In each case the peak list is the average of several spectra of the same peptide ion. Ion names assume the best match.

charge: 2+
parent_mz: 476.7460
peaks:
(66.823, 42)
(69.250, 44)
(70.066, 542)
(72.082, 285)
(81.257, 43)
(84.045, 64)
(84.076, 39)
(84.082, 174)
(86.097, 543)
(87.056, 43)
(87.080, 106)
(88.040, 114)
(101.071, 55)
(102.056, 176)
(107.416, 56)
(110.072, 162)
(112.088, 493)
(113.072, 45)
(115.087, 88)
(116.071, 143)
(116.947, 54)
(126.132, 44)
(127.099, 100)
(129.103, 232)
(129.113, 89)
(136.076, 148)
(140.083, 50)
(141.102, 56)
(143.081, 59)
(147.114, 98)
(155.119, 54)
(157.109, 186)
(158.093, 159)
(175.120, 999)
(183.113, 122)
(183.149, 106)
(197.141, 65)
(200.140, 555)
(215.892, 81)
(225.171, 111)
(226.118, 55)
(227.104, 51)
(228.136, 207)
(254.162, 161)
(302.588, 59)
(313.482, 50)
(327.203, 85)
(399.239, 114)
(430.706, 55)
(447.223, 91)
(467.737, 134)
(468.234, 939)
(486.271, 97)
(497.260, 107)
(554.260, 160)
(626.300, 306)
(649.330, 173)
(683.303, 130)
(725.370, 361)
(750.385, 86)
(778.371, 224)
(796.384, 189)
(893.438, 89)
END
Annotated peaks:
y1 +R	175.120
y4 +SYE	554.260
y5 +E	683.303
y6 +L	796.384
b3 +RLE	399.239
b4 +S	486.271
b5 +Y	649.330
b6 +E	778.371
y1-H2O	157.109
y1-NH3	158.093
a1	129.113
a6	750.385
precursor-H2O^2	467.737
precursor-NH3^2	468.234
E-H2O immonium	84.045
L/I immonium	86.097
E immonium	102.056
R-NH3 immonium	112.088
Y immonium	136.076
Hits:
1) RLESYER, probability 99%
Formula: C40H65N13O14; Calculated monoisotopic mass: 951.4774 Da; Intensity explained: 48%; Residues whose order the peaks leave open: none

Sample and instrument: organism=Escherichia coli. Fragmentation: HCD.